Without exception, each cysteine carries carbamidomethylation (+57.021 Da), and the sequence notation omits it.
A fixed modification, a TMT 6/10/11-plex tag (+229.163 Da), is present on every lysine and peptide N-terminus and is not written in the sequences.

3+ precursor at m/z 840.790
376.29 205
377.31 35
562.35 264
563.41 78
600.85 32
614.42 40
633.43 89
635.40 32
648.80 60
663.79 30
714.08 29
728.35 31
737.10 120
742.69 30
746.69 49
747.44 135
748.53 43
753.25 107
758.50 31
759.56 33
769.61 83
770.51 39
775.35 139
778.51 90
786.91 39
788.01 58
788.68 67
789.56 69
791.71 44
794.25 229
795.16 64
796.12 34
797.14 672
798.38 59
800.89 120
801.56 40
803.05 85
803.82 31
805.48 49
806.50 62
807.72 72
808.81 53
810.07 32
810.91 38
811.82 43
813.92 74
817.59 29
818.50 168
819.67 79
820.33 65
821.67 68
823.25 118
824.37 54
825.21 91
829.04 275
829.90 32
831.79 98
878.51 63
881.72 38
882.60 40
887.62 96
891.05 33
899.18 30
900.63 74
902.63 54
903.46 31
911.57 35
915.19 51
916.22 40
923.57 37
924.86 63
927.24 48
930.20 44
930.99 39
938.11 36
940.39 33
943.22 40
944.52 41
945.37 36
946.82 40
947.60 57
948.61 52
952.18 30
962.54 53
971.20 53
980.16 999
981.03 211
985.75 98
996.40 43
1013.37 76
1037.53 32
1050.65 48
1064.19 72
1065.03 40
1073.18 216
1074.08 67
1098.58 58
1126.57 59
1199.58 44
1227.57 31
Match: INT[Formyl]QWLLTSGTTEANAWK
Certainty: 35%
Not ruled out: none of these (65%)
Ion assignments: 376.29 y(1) | 377.31 y(1) 13C | 562.35 y(2) | 563.41 y(2) 13C | 633.43 y(3) | 737.10 b(11) 2+ | 747.44 y(4) | 748.53 y(4) 13C | 778.51 b(12)-H2O 2+ | 810.91 y(13) 2+ | 818.50 y(5) | 819.67 y(5) 13C | 887.62 b(14) 2+ | 947.60 y(6) | 980.16 b(16) 2+ | 1073.18 b(17) 2+ | 1126.57 b(7)

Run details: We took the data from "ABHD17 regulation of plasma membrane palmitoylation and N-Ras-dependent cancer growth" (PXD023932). Biological source: Homo sapiens. Recorded for this sample: strain: OCI-AML3; material: cells. Protease used: trypsin. The data were collected using CID fragmentation. MS2 resolution: low (0.5 m/z tolerance).